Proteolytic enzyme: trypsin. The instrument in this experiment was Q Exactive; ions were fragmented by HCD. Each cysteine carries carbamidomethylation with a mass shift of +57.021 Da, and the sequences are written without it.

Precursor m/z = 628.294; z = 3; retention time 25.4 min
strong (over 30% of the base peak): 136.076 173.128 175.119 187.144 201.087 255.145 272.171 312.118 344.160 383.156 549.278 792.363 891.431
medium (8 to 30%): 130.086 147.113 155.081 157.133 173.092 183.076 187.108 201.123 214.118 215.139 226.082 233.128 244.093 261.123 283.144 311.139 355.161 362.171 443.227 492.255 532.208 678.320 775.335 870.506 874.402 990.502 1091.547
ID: EAEAMPYTVVNEGGYPR
Assignment confidence: almost certain, 99%
Modifications: none
Molecular formula: C82H123N21O28S
Monoisotopic mass: 1881.8567 Da
Matched intensity: 84%
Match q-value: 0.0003
Order not fixed by the main ion series: E1-A2, E3-M5, P6-Y7, G14-Y15
Matched peaks:
175.119: y_1
272.171: y_2
492.255: y_4
549.278: y_5
678.320: y_6
792.363: y_7
891.431: y_8
990.502: y_9
1091.547: y_10
201.087: b_2
532.208: b_5
255.145: y_2-NH3
775.335: y_7-NH3
874.402: y_8-NH3
183.076: b_2-H2O
312.118: b_3-H2O
383.156: b_4-H2O
173.092: a_2
173.128: internal TV-CO
201.123: internal TV
214.118: internal VN
226.082: internal NE-H2O
233.128: internal PY-CO
244.093: internal NE
261.123: internal PY
344.160: internal PYT-H2O
362.171: internal PYT
136.076: imm Y